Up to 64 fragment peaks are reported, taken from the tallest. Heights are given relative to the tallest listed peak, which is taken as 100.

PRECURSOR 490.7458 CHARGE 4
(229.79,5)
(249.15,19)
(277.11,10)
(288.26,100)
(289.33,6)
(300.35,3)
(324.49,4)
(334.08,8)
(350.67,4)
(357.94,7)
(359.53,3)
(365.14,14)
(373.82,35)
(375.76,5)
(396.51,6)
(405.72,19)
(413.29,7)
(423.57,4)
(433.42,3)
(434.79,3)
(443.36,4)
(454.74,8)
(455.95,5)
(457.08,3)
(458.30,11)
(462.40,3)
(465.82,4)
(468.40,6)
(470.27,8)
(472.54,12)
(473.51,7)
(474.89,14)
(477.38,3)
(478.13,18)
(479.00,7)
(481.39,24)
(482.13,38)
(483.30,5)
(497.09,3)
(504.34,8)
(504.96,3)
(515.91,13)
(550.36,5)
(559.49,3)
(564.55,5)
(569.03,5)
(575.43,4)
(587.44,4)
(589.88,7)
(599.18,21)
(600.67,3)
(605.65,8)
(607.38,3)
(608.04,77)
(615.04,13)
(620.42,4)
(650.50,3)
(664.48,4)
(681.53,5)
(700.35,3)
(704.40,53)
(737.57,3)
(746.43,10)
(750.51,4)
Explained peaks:
ion	m/z
y(4)+	468.40
y(9)++	472.54
y(10)++ +S	515.91
y(12)++ +PS	608.04
y(12)+++	405.72
y(13)+++ +M[Oxidation]	454.74
b(4)+	413.29
b(5)+ +G	470.27
b(7)+ +EM[Oxidation]	746.43
b(7)++	373.82
Sequences that fit:
1) KGNLGEM[Oxidation]PSSGGDVFIHAK 0.99
Mods: oxidation on M7 | Mass error: +1.1 ppm | Backbone bonds with an ion: 7 of 18 | Observed mass: 1958.954 Da

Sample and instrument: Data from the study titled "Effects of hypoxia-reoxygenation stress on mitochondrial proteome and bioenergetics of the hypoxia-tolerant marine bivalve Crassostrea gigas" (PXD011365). The sample comes from Magallana gigas. Sample conditions: material: gill mitochondria. Protease used: trypsin. The fragmentation method was CID. Fragment m/z values are accurate only to about 0.5.